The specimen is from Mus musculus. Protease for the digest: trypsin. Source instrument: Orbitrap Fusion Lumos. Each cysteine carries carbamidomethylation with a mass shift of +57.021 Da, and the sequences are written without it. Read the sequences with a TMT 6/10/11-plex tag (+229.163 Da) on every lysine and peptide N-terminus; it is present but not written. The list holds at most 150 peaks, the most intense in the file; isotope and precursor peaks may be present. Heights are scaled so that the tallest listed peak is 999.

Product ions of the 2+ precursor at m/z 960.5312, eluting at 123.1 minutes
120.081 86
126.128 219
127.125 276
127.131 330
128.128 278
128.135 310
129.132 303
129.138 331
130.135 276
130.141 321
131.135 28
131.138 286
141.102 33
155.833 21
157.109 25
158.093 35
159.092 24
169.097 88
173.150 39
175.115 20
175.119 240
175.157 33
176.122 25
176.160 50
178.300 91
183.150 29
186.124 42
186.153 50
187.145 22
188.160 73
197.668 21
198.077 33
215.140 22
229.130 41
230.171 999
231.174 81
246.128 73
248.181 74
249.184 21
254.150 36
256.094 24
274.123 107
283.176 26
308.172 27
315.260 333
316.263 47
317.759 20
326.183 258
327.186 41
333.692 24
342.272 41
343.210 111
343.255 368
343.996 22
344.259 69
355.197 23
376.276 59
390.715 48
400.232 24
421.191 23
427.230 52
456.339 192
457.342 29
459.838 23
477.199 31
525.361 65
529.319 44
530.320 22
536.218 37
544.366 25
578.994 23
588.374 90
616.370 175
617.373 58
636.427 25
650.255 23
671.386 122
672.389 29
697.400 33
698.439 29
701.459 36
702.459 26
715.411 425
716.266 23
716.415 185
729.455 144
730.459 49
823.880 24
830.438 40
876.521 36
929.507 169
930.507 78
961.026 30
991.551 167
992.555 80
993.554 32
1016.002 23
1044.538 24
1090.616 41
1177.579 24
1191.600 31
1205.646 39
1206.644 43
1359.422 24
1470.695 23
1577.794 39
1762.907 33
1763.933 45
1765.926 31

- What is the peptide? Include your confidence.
  1. ILCLFDVDGTLTPAR | very high

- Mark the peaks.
    230.171 cleaved tag
  715.411 y7
  343.255 b1
  315.260 a1
  129.138 reporter ion
  127.131 reporter ion
  130.141 reporter ion
  128.135 reporter ion
  129.132 reporter ion
  131.138 reporter ion
  128.128 reporter ion
  130.135 reporter ion
  127.125 reporter ion
  326.183 y3-NH3
  175.119 y1
  126.128 reporter ion
  456.339 b2
  716.415 y7 isotope
  616.370 b3
  929.507 y9
  991.551 b6
  729.455 b4
  343.210 y3
  274.123 int LC
  588.374 a3
  169.097 int PA
  120.081 imm. F
  231.174 cleaved tag isotope
  992.555 b6 isotope
  930.507 y9 isotope
  246.128 int LC-CO
  344.259 b1 isotope
  617.373 b3 isotope
  427.230 y4-NH3
  730.459 b4 isotope
  316.263 a1 isotope
  1206.644 b8 isotope
  327.186 y3-NH3 isotope
  1090.616 b7
  229.130 y2-NH3
  830.438 y8
  1577.794 y14
  1205.646 b8
  536.218 int CLFD
  701.459 a4
  876.521 b5
  158.093 y1-NH3
  141.102 int PA-CO
  697.400 y7-H2O
  993.554 b6 2nd isotope
  1191.600 y11
  477.199 int FDVD
  457.342 b2 isotope
  131.135 reporter ion
  702.459 a4 isotope
  157.109 y1-H2O
  176.122 y1 isotope
  1044.538 y10
  421.191 int CLF
  187.145 int TL-CO
  215.140 int TL